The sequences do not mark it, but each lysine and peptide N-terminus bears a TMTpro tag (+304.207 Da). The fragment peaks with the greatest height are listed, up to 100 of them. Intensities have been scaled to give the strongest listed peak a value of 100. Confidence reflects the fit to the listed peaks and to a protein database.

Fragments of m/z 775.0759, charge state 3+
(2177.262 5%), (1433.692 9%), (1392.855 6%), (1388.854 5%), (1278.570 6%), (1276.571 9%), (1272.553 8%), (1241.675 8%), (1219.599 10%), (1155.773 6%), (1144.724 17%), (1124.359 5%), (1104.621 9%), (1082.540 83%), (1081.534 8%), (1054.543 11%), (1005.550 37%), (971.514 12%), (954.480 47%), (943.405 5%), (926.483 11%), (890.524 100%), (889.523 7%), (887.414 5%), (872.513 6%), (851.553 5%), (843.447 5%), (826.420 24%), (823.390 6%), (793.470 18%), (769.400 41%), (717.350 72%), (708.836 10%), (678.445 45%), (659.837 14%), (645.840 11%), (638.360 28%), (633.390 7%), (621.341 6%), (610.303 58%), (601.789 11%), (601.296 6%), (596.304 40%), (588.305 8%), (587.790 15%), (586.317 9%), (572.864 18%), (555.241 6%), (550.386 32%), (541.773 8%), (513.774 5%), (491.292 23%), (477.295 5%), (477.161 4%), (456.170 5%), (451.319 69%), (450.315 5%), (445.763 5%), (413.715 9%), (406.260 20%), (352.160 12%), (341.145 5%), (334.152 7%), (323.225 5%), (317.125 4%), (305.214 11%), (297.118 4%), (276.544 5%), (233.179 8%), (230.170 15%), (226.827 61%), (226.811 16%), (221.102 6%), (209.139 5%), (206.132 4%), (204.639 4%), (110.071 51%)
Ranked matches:
#1 WFMGQQHVDPDGAVK (0.99)
Mods: only the fixed ones
Elemental formula: C93[13C]14H161N23[15N]4O28S
Error: -0.8 ppm
Matched intensity: 68%
Bond coverage: 13 of 14
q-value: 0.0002
Protein: Hypothetical metallo hydrolase (Bd2858, Q6MJC3)
Taxon: Bdellovibrio bacteriovorus
Precursor neutral mass: 2322.206 Da
Order not shown by the fragments: G12-A13
Assigned peaks: {"H immonium": 110.07, "intact tag": 305.21, "int(MGQ)": 317.13, "int(PDGA)": 341.15, "int(HVD)": 352.16, "y6++": 445.76, "y1": 451.32, "b1": 491.29, "y2": 550.39, "b7-H2O++": 601.30, "b7-NH3++": 601.79, "b7++": 610.30, "y9++": 621.34, "b2": 638.36, "b8++": 659.84, "y4": 678.45, "b9-NH3++": 708.84, "b9++": 717.35, "b3": 769.40, "y5": 793.47, "b11++": 823.39, "b4": 826.42, "y6-H2O": 872.51, "b13++": 887.41, "y6": 890.52, "a5": 926.48, "b5": 954.48, "y7": 1005.55, "a6": 1054.54, "b6": 1082.54, "y8": 1104.62, "b7": 1219.60, "y9": 1241.68, "b9": 1433.69}

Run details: Derived from Bdellovibrio bacteriovorus HD100. Cleavage enzyme: trypsin. The data come from Orbitrap Fusion Lumos.